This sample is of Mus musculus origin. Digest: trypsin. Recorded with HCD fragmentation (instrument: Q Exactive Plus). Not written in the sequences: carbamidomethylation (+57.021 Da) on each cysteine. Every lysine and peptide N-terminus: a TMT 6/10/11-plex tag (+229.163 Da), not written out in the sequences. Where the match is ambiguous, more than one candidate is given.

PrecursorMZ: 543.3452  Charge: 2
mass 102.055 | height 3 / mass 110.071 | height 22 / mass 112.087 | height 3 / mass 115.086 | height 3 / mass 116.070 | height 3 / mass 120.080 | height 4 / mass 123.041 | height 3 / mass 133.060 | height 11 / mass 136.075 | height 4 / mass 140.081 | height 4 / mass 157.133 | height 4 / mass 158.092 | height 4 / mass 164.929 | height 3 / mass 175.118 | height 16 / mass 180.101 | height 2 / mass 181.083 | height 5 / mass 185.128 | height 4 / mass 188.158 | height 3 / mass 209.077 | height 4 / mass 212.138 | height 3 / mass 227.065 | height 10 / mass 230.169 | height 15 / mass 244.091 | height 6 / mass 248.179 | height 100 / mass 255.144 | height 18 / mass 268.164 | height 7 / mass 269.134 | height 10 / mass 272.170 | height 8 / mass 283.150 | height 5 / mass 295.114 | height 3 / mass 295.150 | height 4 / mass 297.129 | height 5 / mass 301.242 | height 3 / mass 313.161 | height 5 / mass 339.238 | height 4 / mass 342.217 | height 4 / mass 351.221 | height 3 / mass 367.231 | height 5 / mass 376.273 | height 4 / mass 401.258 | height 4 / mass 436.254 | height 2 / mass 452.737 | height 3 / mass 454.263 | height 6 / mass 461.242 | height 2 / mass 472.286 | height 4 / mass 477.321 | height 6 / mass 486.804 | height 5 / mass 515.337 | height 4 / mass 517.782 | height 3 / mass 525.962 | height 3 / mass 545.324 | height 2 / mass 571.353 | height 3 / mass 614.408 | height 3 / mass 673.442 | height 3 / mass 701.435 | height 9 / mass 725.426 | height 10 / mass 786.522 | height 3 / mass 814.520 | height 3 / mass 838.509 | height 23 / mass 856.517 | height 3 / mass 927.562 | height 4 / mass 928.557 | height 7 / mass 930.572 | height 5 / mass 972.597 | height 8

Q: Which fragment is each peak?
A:
175.118 y1 +R
272.170 y2 +P
472.286 y4 +SL
614.408 b4
701.435 b5 +S
814.520 b6 +L
158.092 y1-NH3
255.144 y2-NH3
301.242 a1
673.442 a5
786.522 a6
112.087 imm. R-NH3
230.169 whole tag

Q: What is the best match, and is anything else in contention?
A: VTIASLPR
ID confidence: 0.95
Other candidates: n/a